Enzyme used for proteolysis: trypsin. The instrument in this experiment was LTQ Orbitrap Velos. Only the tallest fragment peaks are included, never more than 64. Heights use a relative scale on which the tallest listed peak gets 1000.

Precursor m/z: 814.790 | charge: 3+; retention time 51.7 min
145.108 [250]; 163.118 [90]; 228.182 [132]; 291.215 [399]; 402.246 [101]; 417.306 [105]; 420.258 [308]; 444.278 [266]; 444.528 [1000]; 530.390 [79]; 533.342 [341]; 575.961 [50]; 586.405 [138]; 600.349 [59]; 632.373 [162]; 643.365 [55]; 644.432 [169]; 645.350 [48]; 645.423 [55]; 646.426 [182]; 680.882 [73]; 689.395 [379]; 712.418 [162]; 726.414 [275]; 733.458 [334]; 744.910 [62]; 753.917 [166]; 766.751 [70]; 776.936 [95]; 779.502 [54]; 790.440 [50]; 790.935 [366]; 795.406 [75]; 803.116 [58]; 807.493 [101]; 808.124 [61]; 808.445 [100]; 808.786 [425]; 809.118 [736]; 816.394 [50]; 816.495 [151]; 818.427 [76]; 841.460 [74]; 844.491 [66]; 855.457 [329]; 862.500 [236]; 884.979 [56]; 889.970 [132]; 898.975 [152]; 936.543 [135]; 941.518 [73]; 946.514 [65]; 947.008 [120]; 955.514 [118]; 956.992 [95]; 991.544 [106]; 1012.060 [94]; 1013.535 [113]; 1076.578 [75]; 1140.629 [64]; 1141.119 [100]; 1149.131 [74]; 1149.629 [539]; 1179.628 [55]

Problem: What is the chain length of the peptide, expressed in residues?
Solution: The peptide has 15 residues.

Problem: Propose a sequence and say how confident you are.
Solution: [+144.1021]-K[+144.1021]LNYEENK[+144.1021]EESLLEK[+144.1021]
ID confidence: confident
Other candidates: n/a

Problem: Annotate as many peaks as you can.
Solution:
- tag ion, 145.108
- y1, 291.215
- y2-18, 402.246
- b1, 417.306
- y2, 420.258
- b2, 530.390
- y3, 533.342
- y8^2, 632.373
- b3, 644.432
- y4, 646.426
- y9-17^2, 680.882
- y9^2, 689.395
- b8^2, 726.414
- y5, 733.458
- y10-18^2, 744.910
- y10^2, 753.917
- a4, 779.502
- b9^2, 790.935
- b4, 807.493
- precursor-18^3, 808.786
- precursor-17^3, 809.118
- y6-18, 844.491
- b10^2, 855.457
- y6, 862.500
- b11-18^2, 889.970
- b11^2, 898.975
- b5, 936.543
- b12-18^2, 946.514
- b12-17^2, 947.008
- b12^2, 955.514
- y13^2, 956.992
- y7, 991.544
- b13^2, 1012.060
- y14^2, 1013.535
- b14^2, 1076.578
- b7, 1179.628